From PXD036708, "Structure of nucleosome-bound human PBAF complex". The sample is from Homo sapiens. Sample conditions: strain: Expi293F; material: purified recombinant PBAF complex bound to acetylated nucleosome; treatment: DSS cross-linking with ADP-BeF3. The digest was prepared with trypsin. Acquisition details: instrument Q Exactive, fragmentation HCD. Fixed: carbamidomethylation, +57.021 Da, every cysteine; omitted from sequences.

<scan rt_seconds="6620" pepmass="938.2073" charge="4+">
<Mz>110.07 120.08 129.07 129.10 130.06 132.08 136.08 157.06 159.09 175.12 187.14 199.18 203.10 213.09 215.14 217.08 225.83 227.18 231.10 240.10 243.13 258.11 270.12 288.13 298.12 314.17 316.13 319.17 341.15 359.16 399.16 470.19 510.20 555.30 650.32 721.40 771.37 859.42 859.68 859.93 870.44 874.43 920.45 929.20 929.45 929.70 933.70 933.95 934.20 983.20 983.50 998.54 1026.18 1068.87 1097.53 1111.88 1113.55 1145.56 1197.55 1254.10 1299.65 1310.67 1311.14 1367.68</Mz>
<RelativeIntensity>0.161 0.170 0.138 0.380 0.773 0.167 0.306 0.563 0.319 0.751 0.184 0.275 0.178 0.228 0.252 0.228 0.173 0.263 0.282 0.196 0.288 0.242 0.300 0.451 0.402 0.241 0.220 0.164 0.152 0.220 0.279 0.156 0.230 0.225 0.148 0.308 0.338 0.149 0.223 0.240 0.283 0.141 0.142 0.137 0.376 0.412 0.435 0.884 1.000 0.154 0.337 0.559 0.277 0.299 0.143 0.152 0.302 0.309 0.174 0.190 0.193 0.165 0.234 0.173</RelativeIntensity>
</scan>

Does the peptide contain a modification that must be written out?
Reportable modification: yes; deamidation on N22.

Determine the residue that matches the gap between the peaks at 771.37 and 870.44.
Between the peaks lies a gap of 99.07, matching valine (V), for which the residue mass is 99.07.

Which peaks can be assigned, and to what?
175.12 y1
319.17 y3
555.30 y5
771.37 y7
870.44 y8
998.54 y9
1299.65 y11
650.32 y11^2
1197.55 y20^2
1254.10 y21^2
1026.18 y26^3
1068.87 y27^3
1111.88 y28^3
1145.56 y29^3
859.42 y29^4
316.13 b2
298.12 b2-18
399.16 b3-18
288.13 a2
933.70 parent-18^4
933.95 parent-17^4
187.14 int(TL-28)
199.18 int(LL-28)
203.10 int(TE-28)
213.09 int(TE-18)
215.14 int(TL)
217.08 int(SE)
227.18 int(LL)
231.10 int(TE)
240.10 int(EQ-18)
243.13 int(LE)
258.11 int(EQ)
314.17 int(LEA)
341.15 int(TEQ-18)
359.16 int(TEQ)
110.07 H immonium
136.08 Y immonium
159.09 W immonium
859.68 y29^4 13C
859.93 y29^4 13C2
934.20 parent-17^4 13C

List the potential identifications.
1. EWTEQETLLLLEALEMYKDDWN[+0.9840]KVSEHVGSR: 98%